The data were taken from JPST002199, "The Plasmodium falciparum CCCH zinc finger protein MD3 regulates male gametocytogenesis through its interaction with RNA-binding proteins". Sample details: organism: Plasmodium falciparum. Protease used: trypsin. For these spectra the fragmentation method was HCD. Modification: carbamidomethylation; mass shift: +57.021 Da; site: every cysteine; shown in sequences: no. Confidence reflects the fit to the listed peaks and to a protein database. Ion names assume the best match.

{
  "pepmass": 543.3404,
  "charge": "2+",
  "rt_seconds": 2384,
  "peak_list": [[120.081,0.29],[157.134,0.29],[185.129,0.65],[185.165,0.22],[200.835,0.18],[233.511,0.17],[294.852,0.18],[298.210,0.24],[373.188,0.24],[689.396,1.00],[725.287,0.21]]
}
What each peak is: y(6) 689.396 | b(2) +LA 185.129 | b(3) +L 298.210 | a(2) 157.134 | internal PFQ 373.188 | F immonium 120.081
Peptide candidates:
* LALVPFQGIK [probable]
Molecular formula: C53H88N12O12
Theoretical neutral mass: 1084.6645 Da
Error: +1.6 ppm
Explained intensity: 74%
Backbone bonds with an ion: 3 of 9
Measured neutral mass: 1084.666 Da